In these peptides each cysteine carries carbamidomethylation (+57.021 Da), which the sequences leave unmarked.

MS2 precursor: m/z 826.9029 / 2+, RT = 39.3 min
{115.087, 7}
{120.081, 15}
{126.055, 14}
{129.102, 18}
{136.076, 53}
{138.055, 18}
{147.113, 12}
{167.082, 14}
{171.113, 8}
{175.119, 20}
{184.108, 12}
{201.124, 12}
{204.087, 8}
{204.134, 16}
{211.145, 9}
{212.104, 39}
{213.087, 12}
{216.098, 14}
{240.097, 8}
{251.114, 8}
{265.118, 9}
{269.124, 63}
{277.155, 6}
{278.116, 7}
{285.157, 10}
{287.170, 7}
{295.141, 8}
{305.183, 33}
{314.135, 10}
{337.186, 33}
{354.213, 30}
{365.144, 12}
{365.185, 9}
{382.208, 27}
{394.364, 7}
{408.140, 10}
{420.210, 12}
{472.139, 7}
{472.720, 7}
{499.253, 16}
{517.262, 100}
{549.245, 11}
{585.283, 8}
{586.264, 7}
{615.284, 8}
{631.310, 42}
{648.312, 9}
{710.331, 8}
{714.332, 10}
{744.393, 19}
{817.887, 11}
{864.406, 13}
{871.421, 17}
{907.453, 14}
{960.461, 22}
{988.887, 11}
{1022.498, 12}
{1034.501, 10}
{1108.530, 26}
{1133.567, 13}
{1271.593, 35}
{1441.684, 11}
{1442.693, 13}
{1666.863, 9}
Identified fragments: y(1) = 147.113, y(2) = 204.134, y(3) = 305.183, y(4) = 420.210, y(5) = 517.262, y(6) = 631.310, y(7) = 744.393, y(8) = 907.453, y(10) = 1108.530, y(11) = 1271.593, y(13) = 1441.684, b(2) = 212.104, b(3) = 269.124, b(4) = 382.208, b(9) = 1022.498, y(1)-H2O = 129.102, y(3)-H2O = 287.170, y(5)-H2O = 499.253, b(3)-H2O = 251.114, b(4)-NH3 = 365.185, b(6)-NH3 = 615.284, a(2) = 184.108, a(4) = 354.213, p-H2O^2 = 817.887, internal GL = 171.113, internal PD = 213.087, internal LY = 277.155, internal NY = 278.116, internal NGL = 285.157, internal PDT = 314.135, internal YSN = 365.144, Imm-Y = 136.076, y(13) isotope = 1442.693
Call: PNGLYSNYINPDTGK
Confidence in the match: 0.99
Mods: none | Bond coverage: 12 of 14 | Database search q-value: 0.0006 | Measured neutral mass: 1651.791 Da | Stretches of unproven order: P1-N2, S6-N7

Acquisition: Digestion was done with trypsin. The fragments were produced by HCD.